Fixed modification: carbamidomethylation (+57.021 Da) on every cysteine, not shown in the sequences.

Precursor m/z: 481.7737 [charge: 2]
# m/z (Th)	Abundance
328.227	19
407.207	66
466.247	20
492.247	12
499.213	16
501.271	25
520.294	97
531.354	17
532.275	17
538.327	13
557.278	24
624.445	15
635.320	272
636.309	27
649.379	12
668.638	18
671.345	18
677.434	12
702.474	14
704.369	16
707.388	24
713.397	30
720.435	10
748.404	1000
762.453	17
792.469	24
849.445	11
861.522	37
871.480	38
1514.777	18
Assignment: TILDLMTR [confident, 98%]
PTMs: none
Monoisotopic mass: 961.5267 Da
Error: +6.4 ppm
Explained intensity: 76%
Backbone bonds with an ion: 4 of 7
Measured neutral mass: 961.533 Da
Stretches of unproven order: T1-I2, M6-R8
Matched peaks: y3 = 407.207, y4 = 520.294, y5 = 635.320, y6 = 748.404, b3 = 328.227, b5-H2O = 538.327

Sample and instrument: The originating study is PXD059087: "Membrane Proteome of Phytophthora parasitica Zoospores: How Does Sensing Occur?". The sample was prepared from Phytophthora nicotianae. Recorded for this sample: material: zoospore flagella membrane fraction; time: zoospore stage; medium: V8 liquid medium, then 2% water agar for 7 days, zoospores released in water; extract: membrane-enriched (Mem-PER), SDS-PAGE gel band in-gel tryptic digest. The digesting enzyme was trypsin. Mass spectrometer: timsTOF Pro.